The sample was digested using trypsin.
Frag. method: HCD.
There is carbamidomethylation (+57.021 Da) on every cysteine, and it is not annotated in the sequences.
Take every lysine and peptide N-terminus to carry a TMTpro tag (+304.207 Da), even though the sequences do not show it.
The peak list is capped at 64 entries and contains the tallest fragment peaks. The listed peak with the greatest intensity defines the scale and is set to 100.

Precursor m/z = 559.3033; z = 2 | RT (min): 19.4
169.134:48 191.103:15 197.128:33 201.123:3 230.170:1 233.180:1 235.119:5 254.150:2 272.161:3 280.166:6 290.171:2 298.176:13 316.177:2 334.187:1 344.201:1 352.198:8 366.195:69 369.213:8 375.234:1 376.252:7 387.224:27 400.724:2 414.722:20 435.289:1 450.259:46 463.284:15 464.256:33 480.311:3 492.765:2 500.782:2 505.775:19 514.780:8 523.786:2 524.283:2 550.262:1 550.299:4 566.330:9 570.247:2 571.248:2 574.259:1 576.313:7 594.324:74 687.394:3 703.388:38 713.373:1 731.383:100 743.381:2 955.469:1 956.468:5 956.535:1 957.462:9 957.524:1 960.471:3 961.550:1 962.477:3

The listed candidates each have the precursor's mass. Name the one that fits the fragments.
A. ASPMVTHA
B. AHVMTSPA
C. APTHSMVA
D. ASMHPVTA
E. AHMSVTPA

The answer is D.

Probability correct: 0.99
Interpreted peaks: {"191.103": "y2", "290.171": "y3", "387.224": "y4", "524.283": "y5", "376.252": "b1", "463.284": "b2", "594.324": "b3", "731.383": "b4", "366.195": "b4^2", "414.722": "b5^2", "464.256": "b6^2", "514.780": "b7^2", "272.161": "y3-H2O", "369.213": "y4-H2O", "576.313": "b3-H2O", "713.373": "b4-H2O", "505.775": "b7-H2O^2", "435.289": "a2", "566.330": "a3", "703.388": "a4", "550.299": "p-H2O^2", "169.134": "int. PV-CO", "197.128": "int. PV", "201.123": "int. VT", "235.119": "int. HP", "280.166": "int. PVT-H2O", "298.176": "int. PVT", "334.187": "int. HPV"}